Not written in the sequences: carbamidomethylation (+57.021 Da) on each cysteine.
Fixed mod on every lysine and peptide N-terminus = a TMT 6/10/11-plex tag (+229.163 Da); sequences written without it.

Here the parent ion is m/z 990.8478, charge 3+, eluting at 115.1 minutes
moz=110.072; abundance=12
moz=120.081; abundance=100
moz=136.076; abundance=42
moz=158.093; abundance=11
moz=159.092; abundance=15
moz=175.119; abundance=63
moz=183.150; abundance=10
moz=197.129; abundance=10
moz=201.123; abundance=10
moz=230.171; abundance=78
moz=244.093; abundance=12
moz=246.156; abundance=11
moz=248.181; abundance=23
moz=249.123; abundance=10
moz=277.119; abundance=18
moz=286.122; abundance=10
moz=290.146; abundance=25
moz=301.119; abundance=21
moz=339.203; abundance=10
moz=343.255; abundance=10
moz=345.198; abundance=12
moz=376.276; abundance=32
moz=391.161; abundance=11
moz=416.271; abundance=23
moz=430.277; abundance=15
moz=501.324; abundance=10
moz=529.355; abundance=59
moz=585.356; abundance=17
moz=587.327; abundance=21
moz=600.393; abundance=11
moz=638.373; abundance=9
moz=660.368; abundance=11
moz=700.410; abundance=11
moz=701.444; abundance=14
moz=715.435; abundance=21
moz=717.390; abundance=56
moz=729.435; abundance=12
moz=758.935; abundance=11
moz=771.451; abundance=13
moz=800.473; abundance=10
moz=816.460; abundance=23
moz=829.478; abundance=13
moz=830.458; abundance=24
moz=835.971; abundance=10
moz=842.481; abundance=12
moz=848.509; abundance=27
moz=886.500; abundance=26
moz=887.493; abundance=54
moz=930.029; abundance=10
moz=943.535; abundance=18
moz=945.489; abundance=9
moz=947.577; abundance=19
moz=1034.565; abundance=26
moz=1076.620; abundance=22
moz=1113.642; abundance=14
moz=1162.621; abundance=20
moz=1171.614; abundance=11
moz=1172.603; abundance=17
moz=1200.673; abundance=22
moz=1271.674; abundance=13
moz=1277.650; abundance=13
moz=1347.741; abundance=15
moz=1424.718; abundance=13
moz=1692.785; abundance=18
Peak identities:
Imm-F	120.081
y1-NH3	158.093
Imm-W	159.092
y1	175.119
tag ion	230.171
int(DQ)	244.093
y2	246.156
int(FE-CO)	249.123
int(FE)	277.119
int(GPM)	286.122
int(FDQ)	391.161
b2	416.271
y4	430.277
b3	529.355
y6	660.368
b4	715.435
y7	717.390
y8	816.460
b5	829.478
b6	886.500
y9	887.493
y10	1034.565
y11	1162.621
b9	1171.614
y12	1277.650
y13	1424.718
Match: SVIWNGPMGVFEFDQFAVGTEAIAR (probable)
Molecular formula: C134[13C]4H205N32[15N]O38S | Calculated mass: 2969.4949 Da | Error: +9.0 ppm | Matched intensity: 54% | Bond coverage: 17 of 24 | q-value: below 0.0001

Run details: The sample was prepared from Synechococcus elongatus PCC 7942 = FACHB-805. Proteolysis was carried out with trypsin.